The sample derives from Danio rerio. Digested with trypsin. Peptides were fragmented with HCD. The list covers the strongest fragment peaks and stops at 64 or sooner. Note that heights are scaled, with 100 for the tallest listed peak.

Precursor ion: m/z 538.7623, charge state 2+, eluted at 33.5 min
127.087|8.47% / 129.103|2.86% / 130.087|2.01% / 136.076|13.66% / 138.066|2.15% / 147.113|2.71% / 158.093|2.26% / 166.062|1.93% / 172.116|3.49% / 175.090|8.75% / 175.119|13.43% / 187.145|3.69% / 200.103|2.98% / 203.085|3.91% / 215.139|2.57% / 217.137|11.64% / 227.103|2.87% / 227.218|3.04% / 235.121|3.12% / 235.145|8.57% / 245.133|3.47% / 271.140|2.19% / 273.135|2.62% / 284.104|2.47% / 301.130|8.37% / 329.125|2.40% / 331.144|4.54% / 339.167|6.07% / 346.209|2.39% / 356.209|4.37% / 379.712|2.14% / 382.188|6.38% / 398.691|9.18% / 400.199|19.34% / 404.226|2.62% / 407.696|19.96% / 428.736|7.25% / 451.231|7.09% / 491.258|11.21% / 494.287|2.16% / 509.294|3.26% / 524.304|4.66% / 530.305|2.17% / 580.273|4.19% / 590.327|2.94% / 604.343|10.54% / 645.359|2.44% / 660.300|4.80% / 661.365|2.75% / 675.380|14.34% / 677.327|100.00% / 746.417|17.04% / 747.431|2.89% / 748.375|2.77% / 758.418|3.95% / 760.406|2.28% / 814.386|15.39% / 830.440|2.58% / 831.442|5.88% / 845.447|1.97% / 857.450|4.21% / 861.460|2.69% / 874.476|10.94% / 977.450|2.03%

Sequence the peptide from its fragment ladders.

The precursor at m/z 538.7623, charge 2+, has a neutral mass of 1075.510 Da.

y ladder as read from the C-terminus, with water plus a proton (19.018) as the base:
y1 175.119: +156.101 = R
y3 451.231: +276.112 = a gap consistent with E + F
y4 580.273: +129.042 = E
y5 677.327: +97.054 = P
y6 814.386: +137.059 = H
y7 977.450: +163.064 = Y
Delta (MH+ - last y): 99.07 = V

Putting the steps together: VYHPE[gap 276.112]R. This is not a full sequence.

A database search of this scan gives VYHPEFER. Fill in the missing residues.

Gap 276.112 -> FE (276.111)
Whole peptide: calculated 1075.509 Da, measured 1075.510.

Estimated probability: 99%
Marked peaks:
y1 +R	175.119
y3 +FE	451.231
y4 +E	580.273
y5 +P	677.327
y5(2+)	339.167
y6 +H	814.386
y6(2+)	407.696
y7 +Y	977.450
b3 +VYH	400.199
y1-17	158.093
y5-17	660.300
y6-18(2+)	398.691
b3-18	382.188
a2	235.145
int. PE	227.103
int. HP	235.121
int. YH-28	273.135
int. YH	301.130
immonium Y	136.076